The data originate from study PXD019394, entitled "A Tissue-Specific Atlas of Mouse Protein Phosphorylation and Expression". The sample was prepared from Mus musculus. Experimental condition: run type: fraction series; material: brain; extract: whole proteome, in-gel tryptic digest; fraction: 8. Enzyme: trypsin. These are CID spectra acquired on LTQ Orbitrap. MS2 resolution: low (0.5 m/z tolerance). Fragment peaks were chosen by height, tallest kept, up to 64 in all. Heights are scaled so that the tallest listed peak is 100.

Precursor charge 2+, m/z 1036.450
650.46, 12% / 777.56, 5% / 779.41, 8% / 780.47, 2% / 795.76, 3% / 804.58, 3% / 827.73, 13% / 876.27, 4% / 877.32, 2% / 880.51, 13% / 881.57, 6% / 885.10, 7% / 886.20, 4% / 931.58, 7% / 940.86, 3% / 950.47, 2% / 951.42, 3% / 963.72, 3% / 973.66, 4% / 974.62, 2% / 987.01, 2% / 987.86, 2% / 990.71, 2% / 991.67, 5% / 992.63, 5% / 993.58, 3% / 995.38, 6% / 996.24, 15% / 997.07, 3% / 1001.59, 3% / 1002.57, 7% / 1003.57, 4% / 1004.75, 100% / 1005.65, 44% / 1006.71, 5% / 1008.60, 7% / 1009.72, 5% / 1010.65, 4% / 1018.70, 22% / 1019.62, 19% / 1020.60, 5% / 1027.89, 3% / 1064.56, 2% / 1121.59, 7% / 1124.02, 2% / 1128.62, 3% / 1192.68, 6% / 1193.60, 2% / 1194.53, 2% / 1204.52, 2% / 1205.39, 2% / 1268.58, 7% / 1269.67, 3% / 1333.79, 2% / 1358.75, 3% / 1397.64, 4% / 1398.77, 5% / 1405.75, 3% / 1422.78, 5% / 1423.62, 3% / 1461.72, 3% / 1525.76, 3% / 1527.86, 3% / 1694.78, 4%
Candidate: SSEDKQEM(+15.99)LQTEGSQC(+57.02)AK
Certainty: 0.99
Other contenders: nothing close
Mods: oxidation on M8 and carbamidomethylation on C16
Molecular formula: C80H134N24O36S2
Calculated mass: 2070.8834 Da
Matched intensity: 27%
Bond coverage: 11 of 17
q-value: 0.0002
Neutral mass: 2070.885 Da
Residues whose order the peaks leave open: S1-E3, G13-Q15, C16-K18
Ions assigned: 650.46 = y6 | 779.41 = y7 | 780.47 = y7 isotope | 804.58 = b7 | 827.73 = y14++ | 880.51 = y8 | 881.57 = y8 isotope | 885.10 = y15++ | 951.42 = b8 | 1008.60 = y9 | 1009.72 = y9 isotope | 1064.56 = b9 | 1121.59 = y10 | 1192.68 = b10 | 1193.60 = b10 isotope | 1397.64 = y12 | 1405.75 = b12-NH3 | 1422.78 = b12 | 1423.62 = b12 isotope | 1461.72 = b13-H2O | 1525.76 = y13 | 1694.78 = b15